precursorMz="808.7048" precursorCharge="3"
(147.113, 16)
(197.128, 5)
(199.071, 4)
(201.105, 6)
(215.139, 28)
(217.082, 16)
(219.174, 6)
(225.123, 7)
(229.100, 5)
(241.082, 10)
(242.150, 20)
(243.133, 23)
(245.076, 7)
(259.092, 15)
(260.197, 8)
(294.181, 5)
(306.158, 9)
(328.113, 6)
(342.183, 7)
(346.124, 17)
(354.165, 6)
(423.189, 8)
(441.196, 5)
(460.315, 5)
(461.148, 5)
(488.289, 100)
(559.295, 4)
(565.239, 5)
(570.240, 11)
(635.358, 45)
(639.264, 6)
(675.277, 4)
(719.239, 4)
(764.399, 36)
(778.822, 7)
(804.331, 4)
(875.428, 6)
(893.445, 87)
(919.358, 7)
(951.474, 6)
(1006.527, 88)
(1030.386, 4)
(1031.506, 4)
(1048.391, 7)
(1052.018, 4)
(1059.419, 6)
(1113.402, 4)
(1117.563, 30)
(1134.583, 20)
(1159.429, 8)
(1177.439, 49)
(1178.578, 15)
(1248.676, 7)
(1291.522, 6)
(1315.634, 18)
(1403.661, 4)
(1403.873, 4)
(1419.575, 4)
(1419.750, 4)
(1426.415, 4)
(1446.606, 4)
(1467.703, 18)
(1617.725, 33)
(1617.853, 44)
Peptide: ELSEESEDEELQLEEFPMLK - 99%
PTMs: none
Precursor error: -0.5 ppm
Intensity explained: 73%
Species: Mus musculus
Measured neutral mass: 2423.093 Da
Assignments:
(147.113, 16) y1
(197.128, 5) ?
(199.071, 4) int(SE-H2O)
(201.105, 6) int(PM-CO)
(215.139, 28) a2
(217.082, 16) int(SE)
(219.174, 6) ?
(225.123, 7) b2-H2O
(229.100, 5) int(PM)
(241.082, 10) int(EE-H2O)
(242.150, 20) int(LQ)
(243.133, 23) b2
(245.076, 7) int(ED)
(259.092, 15) int(EE)
(260.197, 8) y2
(294.181, 5) ?
(306.158, 9) ?
(328.113, 6) int(SEE-H2O)
(342.183, 7) int(PML)
(346.124, 17) int(SEE)
(354.165, 6) ?
(423.189, 8) ?
(441.196, 5) b4-H2O
(460.315, 5) ?
(461.148, 5) int(ESED)
(488.289, 100) y4
(559.295, 4) ?
(565.239, 5) ?
(570.240, 11) b5-H2O
(635.358, 45) y5
(639.264, 6) ?
(675.277, 4) b6
(719.239, 4) ?
(764.399, 36) y6
(778.822, 7) ?
(804.331, 4) b7
(875.428, 6) ?
(893.445, 87) y7
(919.358, 7) b8
(951.474, 6) ?
(1006.527, 88) y8
(1030.386, 4) b9-H2O
(1031.506, 4) ?
(1048.391, 7) b9
(1052.018, 4) ?
(1059.419, 6) ?
(1113.402, 4) ?
(1117.563, 30) y9-NH3
(1134.583, 20) y9
(1159.429, 8) b10-H2O
(1177.439, 49) b10
(1178.578, 15) ?
(1248.676, 7) ?
(1291.522, 6) ?
(1315.634, 18) ?
(1403.661, 4) ?
(1403.873, 4) ?
(1419.575, 4) ?
(1419.750, 4) ?
(1426.415, 4) ?
(1446.606, 4) ?
(1467.703, 18) ?
(1617.725, 33) ?
(1617.853, 44) ?

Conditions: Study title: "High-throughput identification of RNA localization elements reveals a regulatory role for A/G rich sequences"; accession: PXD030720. Derived from Mus musculus. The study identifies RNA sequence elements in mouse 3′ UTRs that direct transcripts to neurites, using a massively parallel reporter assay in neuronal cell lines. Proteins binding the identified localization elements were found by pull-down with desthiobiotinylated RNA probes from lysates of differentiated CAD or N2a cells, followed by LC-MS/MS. Recorded for this sample: material: RNA pull-down eluate from differentiated neuronal cell lysate; extract: desthiobiotinylated RNA affinity purification. Digestion protease: trypsin. Spectrometer: Q Exactive HF. Fragment peaks have been charge-reduced to 1+ wherever their charge could be determined.